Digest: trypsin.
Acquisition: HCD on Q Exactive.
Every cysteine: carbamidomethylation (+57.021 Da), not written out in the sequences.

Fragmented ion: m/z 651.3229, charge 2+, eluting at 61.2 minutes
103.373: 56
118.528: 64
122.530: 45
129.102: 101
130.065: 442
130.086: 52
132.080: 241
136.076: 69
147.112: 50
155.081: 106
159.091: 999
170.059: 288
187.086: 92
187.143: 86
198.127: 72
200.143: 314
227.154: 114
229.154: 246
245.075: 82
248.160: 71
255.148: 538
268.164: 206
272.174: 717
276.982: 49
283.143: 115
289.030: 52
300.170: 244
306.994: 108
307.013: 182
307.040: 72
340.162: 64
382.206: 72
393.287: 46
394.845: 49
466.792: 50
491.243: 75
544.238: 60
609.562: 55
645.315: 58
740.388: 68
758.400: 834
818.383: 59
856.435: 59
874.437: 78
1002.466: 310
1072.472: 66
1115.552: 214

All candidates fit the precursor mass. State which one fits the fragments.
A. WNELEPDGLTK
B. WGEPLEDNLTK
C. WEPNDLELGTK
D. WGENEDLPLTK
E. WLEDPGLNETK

WLEDPGLNETK, labeled E. Ion types: b and y; matched: 3 for A, 3 for B, 3 for C, 3 for D and 8 for E.

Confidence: 99%
Fragment ions: 129.102 y1-H2O, 130.086 y1-NH3, 147.112 y1, 155.081 internal-PG, 159.091 Imm-W, 245.075 internal-ED, 248.160 y2, 268.164 internal-PGL, 272.174 a2, 300.170 b2, 382.206 internal-PGLN, 491.243 y4, 544.238 b4, 740.388 y7-H2O, 758.400 y7, 1002.466 y9, 1115.552 y10